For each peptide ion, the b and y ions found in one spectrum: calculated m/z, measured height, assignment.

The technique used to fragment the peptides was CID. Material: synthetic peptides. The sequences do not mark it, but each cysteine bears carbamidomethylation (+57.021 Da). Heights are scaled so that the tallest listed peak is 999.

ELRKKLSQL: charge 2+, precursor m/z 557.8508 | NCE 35
243.134	55	b(2)
260.160	39	y(2)
264.169	2	b(4)++
328.216	4	b(5)++
347.193	46	y(3)
358.737	6	y(6)++
384.758	15	b(6)++
399.235	51	b(3)
428.274	157	b(7)++
436.787	106	y(7)++
460.277	76	y(4)
492.303	738	b(8)++
493.329	999	y(8)++
527.330	116	b(4)
588.372	71	y(5)
655.425	151	b(5)
716.466	63	y(6)
768.509	174	b(6)
855.541	60	b(7)
872.568	14	y(7)
983.600	2	b(8)
985.652	1	y(8)

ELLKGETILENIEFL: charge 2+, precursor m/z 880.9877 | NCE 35
279.170	219	y(2)
356.218	66	b(3)
386.216	5	b(7)++
408.213	129	y(3)
484.313	44	b(4)
499.300	11	b(9)++
521.297	70	y(4)
541.334	30	b(5)
620.843	246	b(11)++
635.340	217	y(5)
670.377	276	b(6)
677.385	362	b(12)++
703.382	8	y(12)++
741.906	678	b(13)++
759.924	210	y(13)++
764.383	325	y(6)
771.425	203	b(7)
815.440	999	b(14)++
816.466	53	y(14)++
884.509	125	b(8)
990.551	139	y(8)
997.593	605	b(9)
1091.598	141	y(9)
1126.635	694	b(10)
1220.641	13	y(10)
1240.678	290	b(11)
1277.662	156	y(11)
1353.762	708	b(12)
1405.757	67	y(12)
1482.805	611	b(13)
1518.841	22	y(13)
1629.873	10	b(14)

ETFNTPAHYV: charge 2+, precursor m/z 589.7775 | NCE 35
231.098	100	b(2)
281.150	211	y(2)
344.177	71	y(6)++
378.166	74	b(3)
401.198	249	y(7)++
418.208	999	y(3)
449.706	25	b(8)++
474.732	367	y(8)++
489.246	231	y(4)
492.209	190	b(4)
525.256	178	y(9)++
531.238	779	b(9)++
586.298	4	y(5)
687.346	950	y(6)
690.309	27	b(6)
761.346	33	b(7)
801.389	554	y(7)
898.405	115	b(8)
948.457	389	y(8)
1049.505	8	y(9)
1061.469	29	b(9)

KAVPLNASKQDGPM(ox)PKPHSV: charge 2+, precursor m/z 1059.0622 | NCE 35
396.261	12	b(4)
439.230	79	y(4)
509.345	15	b(5)
567.325	6	y(5)
623.388	15	b(6)
664.378	87	y(6)
694.425	31	b(7)
775.903	17	b(15)++
781.457	18	b(8)
839.951	11	b(16)++
861.436	21	y(16)++
888.477	10	b(17)++
909.552	474	b(9)
909.962	474	y(17)++
957.007	40	b(18)++
959.496	116	y(18)++
965.487	766	y(9)
995.015	75	y(19)++
1000.523	73	b(19)++
1037.610	22	b(10)
1080.514	32	y(10)
1152.637	999	b(11)
1209.659	24	b(12)
1306.711	15	b(13)
1336.668	19	y(12)
1423.700	58	y(13)
1453.747	68	b(14)
1494.737	49	y(14)
1608.780	12	y(15)
1678.895	101	b(16)
1775.947	8	b(17)
1818.917	32	y(17)
1989.022	5	y(19)

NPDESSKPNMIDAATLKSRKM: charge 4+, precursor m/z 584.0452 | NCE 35
212.103	83	b(2)
217.132	23	y(5)+++
261.147	12	y(4)++
278.153	10	y(2)
288.509	1	y(7)+++
312.188	5	y(8)+++
325.194	20	y(5)++
327.130	26	b(3)
374.210	9	y(10)+++
379.669	5	b(7)++
381.736	23	y(6)++
411.904	48	y(11)+++
428.196	15	b(8)++
432.260	34	y(7)++
434.254	14	y(3)
455.584	21	y(12)+++
456.173	108	b(4)
485.217	16	b(9)++
493.599	17	y(13)+++
503.297	234	y(9)++
521.286	162	y(4)
525.950	558	y(14)+++
543.205	119	b(5)
560.811	999	y(10)++
568.648	338	y(15)+++
597.659	806	y(16)+++
607.280	12	b(11)++
617.353	396	y(11)++
630.237	24	b(6)
649.381	88	y(5)
682.873	189	y(12)++
686.009	58	b(19)+++
700.312	35	b(13)++
735.830	39	b(14)++
739.895	210	y(13)++
740.377	210	y(20)+++
758.332	53	b(7)
762.465	41	y(6)
786.354	21	b(15)++
788.421	654	y(14)++
842.896	7	b(16)++
852.468	11	y(15)++
855.384	3	b(8)
863.513	20	y(7)
895.984	7	y(16)++
934.550	5	y(8)
939.500	11	y(17)++
950.459	1	b(18)++
1005.587	5	y(9)
1092.557	1	b(20)++
1100.468	2	b(10)
1120.614	5	y(10)
1213.552	2	b(11)
1233.698	1	y(11)
1328.579	1	b(12)
1571.701	1	b(15)
1575.835	1	y(14)

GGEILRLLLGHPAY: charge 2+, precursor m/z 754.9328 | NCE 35
244.093	4	b(3)
253.118	17	y(2)
350.171	361	y(3)
357.177	5	b(4)
426.769	1	b(8)++
442.255	4	y(8)++
470.261	9	b(5)
483.311	1	b(9)++
487.230	24	y(4)
511.821	1	b(10)++
520.306	3	y(9)++
544.251	155	y(5)
576.848	11	y(10)++
580.351	355	b(11)++
626.362	33	b(6)
628.877	169	b(12)++
633.390	59	y(11)++
657.336	109	y(6)
664.396	625	b(13)++
697.911	9	y(12)++
726.422	5	y(13)++
739.446	24	b(7)
770.420	19	y(7)
852.530	197	b(8)
883.504	26	y(8)
965.614	443	b(9)
1022.636	227	b(10)
1039.605	28	y(9)
1152.689	21	y(10)
1159.695	999	b(11)
1265.773	3	y(11)
1327.784	12	b(13)

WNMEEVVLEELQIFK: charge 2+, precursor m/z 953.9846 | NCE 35
294.181	40	y(2)
301.130	66	b(2)
407.265	380	y(3)
510.292	253	y(8)++
535.324	349	y(4)
561.213	113	b(4)
609.361	44	y(10)++
648.408	240	y(5)
690.255	163	b(5)
738.403	89	y(12)++
777.451	976	y(6)
789.324	772	b(6)
803.923	105	y(13)++
888.392	625	b(7)
906.493	825	y(7)
1001.476	403	b(8)
1019.577	782	y(8)
1118.646	999	y(9)
1130.519	270	b(9)
1217.714	321	y(10)
1259.561	178	b(10)
1346.757	211	y(11)
1372.645	383	b(11)
1475.799	16	y(12)
1500.704	208	b(12)
1606.840	161	y(13)
1613.788	413	b(13)
1760.856	181	b(14)

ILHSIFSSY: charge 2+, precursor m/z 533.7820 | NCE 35
182.081	728	y(1)
226.137	1	b(4)++
227.175	23	b(2)
269.113	752	y(2)
356.145	350	y(3)
356.213	350	b(6)++
364.234	102	b(3)
399.729	14	b(7)++
420.698	159	y(7)++
443.245	278	b(8)++
451.266	55	b(4)
477.240	3	y(8)++
503.214	334	y(4)
564.350	364	b(5)
616.298	26	y(5)
703.330	68	y(6)
711.419	999	b(6)
798.451	804	b(7)
840.389	63	y(7)
885.483	847	b(8)
953.473	11	y(8)

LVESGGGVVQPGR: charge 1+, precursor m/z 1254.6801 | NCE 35
429.234	8	b(4)
457.252	30	y(4)
486.256	1	b(5)
543.277	3	b(6)
556.320	38	y(5)
600.299	26	b(7)
655.389	14	y(6)
699.367	69	b(8)
712.410	39	y(7)
769.432	39	y(8)
798.436	67	b(9)
826.453	82	y(9)
913.485	999	y(10)
926.494	82	b(10)
1023.547	8	b(11)
1042.528	47	y(11)
1080.568	13	b(12)
1141.596	25	y(12)

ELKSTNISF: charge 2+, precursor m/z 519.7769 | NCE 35
166.086	390	y(1)
243.134	30	b(2)
253.118	999	y(2)
280.158	1	b(5)++
337.179	7	b(6)++
366.202	122	y(3)
371.229	40	b(3)
393.721	54	b(7)++
398.714	22	y(7)++
437.237	352	b(8)++
455.256	6	y(8)++
458.261	20	b(4)
480.245	73	y(4)
559.309	22	b(5)
581.293	14	y(5)
668.325	61	y(6)
673.352	53	b(6)
786.436	431	b(7)
796.420	107	y(7)
873.468	269	b(8)
909.504	1	y(8)

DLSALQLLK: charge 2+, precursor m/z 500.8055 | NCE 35
147.113	30	y(1)
229.118	332	b(2)
251.173	1	y(4)++
260.197	83	y(2)
316.150	107	b(3)
343.234	3	y(6)++
373.281	68	y(3)
387.187	103	b(4)
443.292	17	y(8)++
501.340	1	y(4)
614.424	217	y(5)
628.330	37	b(6)
685.461	205	y(6)
741.414	73	b(7)
772.493	999	y(7)
854.498	205	b(8)

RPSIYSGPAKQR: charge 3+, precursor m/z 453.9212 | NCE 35
127.584	1	b(2)++
152.092	2	y(2)++
171.100	7	b(3)++
175.119	197	y(1)
216.140	48	y(3)++
251.658	68	y(4)++
254.161	85	b(2)
300.185	943	y(5)++
303.178	375	y(2)
309.174	72	b(5)++
328.696	711	y(6)++
341.193	226	b(3)
352.690	133	b(6)++
372.212	999	y(7)++
381.201	72	b(7)++
429.727	110	b(8)++
431.272	716	y(3)
454.277	33	b(4)
465.246	31	b(9)++
502.310	967	y(4)
510.285	49	y(9)++
529.293	53	b(10)++
553.801	53	y(10)++
593.322	132	b(11)++
599.362	823	y(5)
602.328	424	y(11)++
617.341	491	b(5)
656.384	449	y(6)
704.373	242	b(6)
743.416	400	y(7)
761.394	619	b(7)
858.447	4	b(8)
906.479	58	y(8)
929.484	83	b(9)
1019.563	9	y(9)
1057.579	14	b(10)
1106.595	6	y(10)
1185.637	1	b(11)
1203.648	3	y(11)

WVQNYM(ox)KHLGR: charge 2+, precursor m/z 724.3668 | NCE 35
232.140	108	y(2)
286.155	72	b(2)
345.224	250	y(3)
379.211	7	y(6)++
414.214	109	b(3)
460.742	11	y(7)++
482.283	999	y(4)
517.764	37	y(8)++
528.257	55	b(4)
552.258	27	b(8)++
581.793	490	y(9)++
608.800	21	b(9)++
610.378	217	y(5)
631.327	296	y(10)++
637.311	47	b(10)++
691.320	368	b(5)
757.414	225	y(6)
838.355	65	b(6)
920.477	247	y(7)
966.450	231	b(7)
1034.520	424	y(8)
1103.509	13	b(8)
1162.579	310	y(9)
1216.593	183	b(9)
1261.647	12	y(10)
1273.615	84	b(10)

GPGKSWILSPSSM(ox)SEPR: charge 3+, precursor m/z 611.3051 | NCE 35
175.119	5	y(1)
201.111	13	y(3)++
212.103	5	b(3)
214.119	2	b(5)++
272.172	164	y(2)
307.158	2	b(6)++
318.145	9	y(5)++
340.198	97	b(4)
361.661	16	y(6)++
363.700	17	b(7)++
401.214	31	y(3)
405.177	16	y(7)++
420.242	78	b(8)++
427.230	64	b(5)
453.703	999	y(8)++
463.758	222	b(9)++
488.246	139	y(4)
497.219	397	y(9)++
512.285	52	b(10)++
553.761	76	y(10)++
555.801	36	b(11)++
599.317	156	b(12)++
613.309	6	b(6)
635.282	84	y(5)
672.834	52	b(13)++
703.343	16	y(12)++
716.350	63	b(14)++
722.314	115	y(6)
726.393	226	b(7)
746.859	10	y(13)++
780.872	230	b(15)++
809.346	117	y(7)
829.398	12	b(16)++
839.417	296	y(15)++
839.477	296	b(8)
887.943	6	y(16)++
906.399	531	y(8)
926.509	418	b(9)
993.431	188	y(9)
1023.562	3	b(10)
1106.515	17	y(10)
1110.594	7	b(11)
1197.626	1	b(12)
1219.599	1	y(11)
1405.678	1	y(12)